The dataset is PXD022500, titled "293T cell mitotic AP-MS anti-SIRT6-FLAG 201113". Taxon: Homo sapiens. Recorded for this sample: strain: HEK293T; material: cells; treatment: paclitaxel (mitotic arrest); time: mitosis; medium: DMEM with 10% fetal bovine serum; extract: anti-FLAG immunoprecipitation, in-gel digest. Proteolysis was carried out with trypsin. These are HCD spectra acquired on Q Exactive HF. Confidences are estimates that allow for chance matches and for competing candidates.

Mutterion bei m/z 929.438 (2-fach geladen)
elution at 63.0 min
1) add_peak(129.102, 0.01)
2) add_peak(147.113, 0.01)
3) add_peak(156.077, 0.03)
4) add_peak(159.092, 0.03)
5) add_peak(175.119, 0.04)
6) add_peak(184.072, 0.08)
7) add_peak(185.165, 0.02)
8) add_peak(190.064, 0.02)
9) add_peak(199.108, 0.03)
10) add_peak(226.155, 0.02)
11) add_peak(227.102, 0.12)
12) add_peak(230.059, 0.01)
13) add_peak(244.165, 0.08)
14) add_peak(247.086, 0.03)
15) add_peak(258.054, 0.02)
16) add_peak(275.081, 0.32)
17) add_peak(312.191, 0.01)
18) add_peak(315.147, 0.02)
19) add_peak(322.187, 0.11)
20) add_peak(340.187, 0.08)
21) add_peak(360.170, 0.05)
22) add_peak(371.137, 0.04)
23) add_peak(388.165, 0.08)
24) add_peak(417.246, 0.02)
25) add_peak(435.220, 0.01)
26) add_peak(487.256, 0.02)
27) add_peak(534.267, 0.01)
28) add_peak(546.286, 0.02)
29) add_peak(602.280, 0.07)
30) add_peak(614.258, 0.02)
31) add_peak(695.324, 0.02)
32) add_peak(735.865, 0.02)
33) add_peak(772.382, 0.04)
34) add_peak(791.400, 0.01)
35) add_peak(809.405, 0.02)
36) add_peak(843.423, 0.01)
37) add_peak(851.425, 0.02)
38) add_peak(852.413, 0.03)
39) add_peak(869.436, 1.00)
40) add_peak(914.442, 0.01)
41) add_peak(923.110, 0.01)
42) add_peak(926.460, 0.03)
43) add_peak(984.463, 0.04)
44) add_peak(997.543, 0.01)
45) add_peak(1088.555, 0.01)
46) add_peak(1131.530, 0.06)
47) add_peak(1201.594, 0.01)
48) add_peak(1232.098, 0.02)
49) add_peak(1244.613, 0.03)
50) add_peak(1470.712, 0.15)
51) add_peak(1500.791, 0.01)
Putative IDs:
1. [Carbamidomethyl]-C[Carbamidomethyl]GLPEIFDPPEELER, 0.75
Observed mass: 1856.861 Da
Peak assignments:
1) add_peak(129.102, 0.01) <?>
2) add_peak(147.113, 0.01) <?>
3) add_peak(156.077, 0.03) <?>
4) add_peak(159.092, 0.03) <?>
5) add_peak(175.119, 0.04) <y1>
6) add_peak(184.072, 0.08) <?>
7) add_peak(185.165, 0.02) <?>
8) add_peak(190.064, 0.02) <a1>
9) add_peak(199.108, 0.03) <internal PE-CO>
10) add_peak(226.155, 0.02) <?>
11) add_peak(227.102, 0.12) <internal PE>
12) add_peak(230.059, 0.01) <?>
13) add_peak(244.165, 0.08) <?>
14) add_peak(247.086, 0.03) <a2>
15) add_peak(258.054, 0.02) <?>
16) add_peak(275.081, 0.32) <b2>
17) add_peak(312.191, 0.01) <?>
18) add_peak(315.147, 0.02) <?>
19) add_peak(322.187, 0.11) <?>
20) add_peak(340.187, 0.08) <internal LPE>
21) add_peak(360.170, 0.05) <a3>
22) add_peak(371.137, 0.04) <?>
23) add_peak(388.165, 0.08) <b3>
24) add_peak(417.246, 0.02) <y3>
25) add_peak(435.220, 0.01) <y7²⁺>
26) add_peak(487.256, 0.02) <internal PEIF>
27) add_peak(534.267, 0.01) <?>
28) add_peak(546.286, 0.02) <y4>
29) add_peak(602.280, 0.07) <internal PEIFD>
30) add_peak(614.258, 0.02) <b5>
31) add_peak(695.324, 0.02) <internal PPEELE>
32) add_peak(735.865, 0.02) <y12²⁺>
33) add_peak(772.382, 0.04) <y6>
34) add_peak(791.400, 0.01) <?>
35) add_peak(809.405, 0.02) <?>
36) add_peak(843.423, 0.01) <?>
37) add_peak(851.425, 0.02) <y7-H2O>
38) add_peak(852.413, 0.03) <y7-NH3>
39) add_peak(869.436, 1.00) <y7>
40) add_peak(914.442, 0.01) <?>
41) add_peak(923.110, 0.01) <?>
42) add_peak(926.460, 0.03) <?>
43) add_peak(984.463, 0.04) <y8>
44) add_peak(997.543, 0.01) <?>
45) add_peak(1088.555, 0.01) <?>
46) add_peak(1131.530, 0.06) <y9>
47) add_peak(1201.594, 0.01) <?>
48) add_peak(1232.098, 0.02) <?>
49) add_peak(1244.613, 0.03) <y10>
50) add_peak(1470.712, 0.15) <y12>
51) add_peak(1500.791, 0.01) <?>